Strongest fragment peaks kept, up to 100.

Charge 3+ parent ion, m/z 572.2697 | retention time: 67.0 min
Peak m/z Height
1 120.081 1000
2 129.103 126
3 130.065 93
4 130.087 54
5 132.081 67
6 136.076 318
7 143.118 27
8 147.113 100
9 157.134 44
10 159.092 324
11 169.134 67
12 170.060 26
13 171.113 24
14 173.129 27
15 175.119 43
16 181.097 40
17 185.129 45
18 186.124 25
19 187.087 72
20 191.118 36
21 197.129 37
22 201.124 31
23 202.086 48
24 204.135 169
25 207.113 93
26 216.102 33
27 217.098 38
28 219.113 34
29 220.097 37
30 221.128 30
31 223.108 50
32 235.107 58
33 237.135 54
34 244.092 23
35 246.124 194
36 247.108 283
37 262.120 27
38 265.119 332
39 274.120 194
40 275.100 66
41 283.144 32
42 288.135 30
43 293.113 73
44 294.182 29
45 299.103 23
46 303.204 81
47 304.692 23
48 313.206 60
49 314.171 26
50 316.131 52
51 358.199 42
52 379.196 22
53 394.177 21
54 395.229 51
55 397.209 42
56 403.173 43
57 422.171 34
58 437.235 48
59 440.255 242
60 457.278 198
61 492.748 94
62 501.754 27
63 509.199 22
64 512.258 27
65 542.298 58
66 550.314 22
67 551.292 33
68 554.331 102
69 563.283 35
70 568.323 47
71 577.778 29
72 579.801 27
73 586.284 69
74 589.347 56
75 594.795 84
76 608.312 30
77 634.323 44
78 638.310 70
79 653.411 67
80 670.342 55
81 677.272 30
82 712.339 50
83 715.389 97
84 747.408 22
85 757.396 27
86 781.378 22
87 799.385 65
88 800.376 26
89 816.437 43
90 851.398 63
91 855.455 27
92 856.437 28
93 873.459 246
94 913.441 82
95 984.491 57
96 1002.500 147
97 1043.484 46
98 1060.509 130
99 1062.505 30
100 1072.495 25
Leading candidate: EYFSWEGTFQHVGK - 0.99
Formula: C81H107N19O23; Precursor mass error: +5.0 ppm; Bond coverage: 11 of 13; Organism: Mus musculus; Neutral mass: 1713.787 Da
Annotation:
mz,ion
120.081,F immonium
129.103,y1-18
130.087,y1-17
136.076,Y immonium
147.113,y1
159.092,W immonium
186.124,y2-18
204.135,y2
207.113,internal FS-28
217.098,internal FS-18
235.107,internal FS
237.135,internal HV
246.124,internal SW-28
265.119,a2
274.120,internal SW
275.100,b2-18
288.135,internal WE-28
293.113,b2
303.204,y3
316.131,internal WE
358.199,y6^2+
422.171,b3-18
437.235,y8^2+
492.748,y9-18^2+
501.754,y9^2+
509.199,b4-18
512.258,internal FQHV
551.292,y5-17
568.323,y5
586.284,y10-17^2+
594.795,y10^2+
638.310,y11^2+
715.389,y6
816.437,y7
855.455,y8-18
856.437,y8-17
873.459,y8
984.491,y9-18
1002.500,y9

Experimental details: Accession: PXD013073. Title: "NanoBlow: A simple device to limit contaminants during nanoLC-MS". The sample was taken from Mus musculus. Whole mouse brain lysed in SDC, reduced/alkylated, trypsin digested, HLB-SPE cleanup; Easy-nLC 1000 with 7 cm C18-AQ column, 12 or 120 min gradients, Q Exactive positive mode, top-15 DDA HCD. Conditions of this sample: material: brain tryptic digest; dose: 100 ng peptide injected. Proteolysis: trypsin. Fragmentation was carried out by HCD, with Q Exactive as the instrument.